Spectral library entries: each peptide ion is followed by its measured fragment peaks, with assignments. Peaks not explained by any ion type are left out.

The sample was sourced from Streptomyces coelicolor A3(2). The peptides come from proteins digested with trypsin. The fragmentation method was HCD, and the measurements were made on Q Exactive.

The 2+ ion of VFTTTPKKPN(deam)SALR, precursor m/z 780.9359
(120.0802, 33.4) <imm(F)>
(175.1177, 39.5) <y1+>
(219.1476, 40.9) <a2+>
(226.1529, 35.7) <internal PK>
(247.1431, 29.8) <b2+>
(249.1207, 6.8) <internal FT>
(330.1776, 6.6) <b3-H2O+>
(354.2475, 15.4) <internal PKK>
(431.2242, 7.6) <b4-H2O+>
(446.2679, 100.0) <y4+>
(506.2982, 15.9) <y9++>
(532.2730, 5.9) <b5-H2O+>
(544.2764, 5.3) <y5-NH3+>
(556.8167, 5.0) <y10++>
(561.2928, 16.2) <y5+>
(607.3423, 7.6) <y11++>
(657.8596, 11.4) <y12++>
(658.3464, 56.9) <y6+>
(731.4042, 5.7) <y13++>
(771.9231, 6.7) <parent-H2O++>
(786.4385, 12.9) <y7+>
(903.5098, 5.7) <b8+>
(1011.5845, 65.1) <y9+>
(1213.6665, 5.1) <y11+>
Estimated probability: 0.99

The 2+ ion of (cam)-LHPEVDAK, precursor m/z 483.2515
(101.1070, 2.9) <imm(K)>
(102.0546, 3.0) <imm(E)>
(110.0707, 94.7) <imm(H)>
(129.1013, 72.4) <y1-H2O+>
(130.0852, 30.3) <y1-NH3+>
(143.1168, 100.0) <a1+>
(147.1116, 32.2) <y1+>
(199.1060, 29.7) <internal PE-CO>
(200.1376, 10.4) <y2-H2O+>
(201.1217, 7.4) <y2-NH3+>
(215.1020, 3.1) <internal VD>
(218.1480, 59.9) <y2+>
(227.1007, 57.5) <internal PE>
(235.1185, 10.7) <internal HP>
(280.1744, 18.7) <a2+>
(308.1690, 25.9) <b2+>
(315.1651, 3.3) <y3-H2O+>
(326.1314, 6.6) <internal EVD-H2O>
(326.1684, 13.2) <internal PEV>
(333.1740, 19.0) <y3+>
(344.1430, 3.0) <internal EVD>
(398.2007, 3.1) <y7++>
(432.2414, 18.6) <y4+>
(441.1940, 41.7) <internal PEVD>
(512.2323, 8.6) <internal PEVDA>
(543.2742, 2.8) <y5-H2O+>
(640.3208, 3.1) <y6-H2O+>
(658.3351, 61.6) <y6+>
(748.3563, 2.9) <b6+>
(777.3854, 5.1) <y7-H2O+>
(795.3922, 3.6) <y7+>
Estimated probability: 0.90

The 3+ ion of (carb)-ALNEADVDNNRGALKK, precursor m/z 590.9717
(102.0546, 11.3) <imm(E)>
(115.0495, 24.6) <b1+>
(129.1013, 100.0) <y1-H2O+>
(130.0853, 26.2) <y1-NH3+>
(147.1117, 27.9) <y1+>
(200.1375, 7.0) <a2+>
(228.1324, 32.4) <b2+>
(275.2052, 19.0) <y2+>
(315.1276, 7.8) <internal NEA>
(430.1541, 6.3) <internal NEAD>
(450.7679, 11.8) <y8++>
(508.2816, 7.8) <y9++>
(557.8151, 22.2) <y10++>
(615.3285, 17.0) <y11++>
(650.8463, 24.6) <y12++>
(706.3621, 6.9) <y13-H2O++>
(763.8747, 13.0) <y14-NH3++>
(772.3881, 25.5) <y14++>
(828.9331, 5.9) <y15++>
(900.5277, 12.3) <y8+>
(1015.5577, 16.2) <y9+>
(1114.6260, 7.1) <y10+>
(1229.6538, 6.3) <y11+>
Estimated probability: 0.85